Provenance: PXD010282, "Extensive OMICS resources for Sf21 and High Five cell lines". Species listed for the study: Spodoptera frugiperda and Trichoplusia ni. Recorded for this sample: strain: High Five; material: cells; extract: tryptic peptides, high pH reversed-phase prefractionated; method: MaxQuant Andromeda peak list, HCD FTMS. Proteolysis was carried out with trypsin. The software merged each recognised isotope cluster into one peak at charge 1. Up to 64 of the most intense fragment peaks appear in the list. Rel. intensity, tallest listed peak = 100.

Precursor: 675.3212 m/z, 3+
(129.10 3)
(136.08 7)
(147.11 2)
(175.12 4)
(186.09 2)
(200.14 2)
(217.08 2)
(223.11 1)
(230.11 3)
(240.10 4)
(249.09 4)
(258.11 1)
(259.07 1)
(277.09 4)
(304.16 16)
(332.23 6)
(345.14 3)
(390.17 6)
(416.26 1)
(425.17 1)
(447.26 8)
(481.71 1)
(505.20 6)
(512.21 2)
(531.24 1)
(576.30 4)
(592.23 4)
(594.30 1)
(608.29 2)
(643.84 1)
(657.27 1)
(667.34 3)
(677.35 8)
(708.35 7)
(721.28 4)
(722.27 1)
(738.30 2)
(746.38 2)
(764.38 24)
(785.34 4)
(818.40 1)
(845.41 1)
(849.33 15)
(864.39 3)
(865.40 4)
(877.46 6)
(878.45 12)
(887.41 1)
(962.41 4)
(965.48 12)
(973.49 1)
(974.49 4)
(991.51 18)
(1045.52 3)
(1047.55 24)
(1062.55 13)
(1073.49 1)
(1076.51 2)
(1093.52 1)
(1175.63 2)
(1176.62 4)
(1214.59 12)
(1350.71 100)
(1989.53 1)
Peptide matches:
* M(ox)ELDSEQLANLSTEN(deam)GKK, probability 0.80
* anything else, probability 0.20
Neutral mass: 2022.942 Da
What each peak is: [(147.11, "y1"), (332.23, "y3"), (447.26, "y4"), (576.30, "y5"), (677.35, "y6"), (764.38, "y7"), (877.46, "y8"), (991.51, "y9"), (1062.55, "y10"), (1175.63, "y11"), (277.09, "b2"), (390.17, "b3"), (505.20, "b4"), (592.23, "b5"), (721.28, "b6"), (849.33, "b7"), (962.41, "b8"), (129.10, "y1-H2O"), (746.38, "y7-H2O"), (973.49, "y9-H2O"), (974.49, "y9-NH3"), (1045.52, "y10-NH3"), (643.84, "y12-NH3++"), (708.35, "y13-NH3++"), (259.07, "b2-H2O"), (657.27, "b6-CH4SO"), (785.34, "b7-CH4SO"), (249.09, "a2"), (345.14, "int(SEQ)")]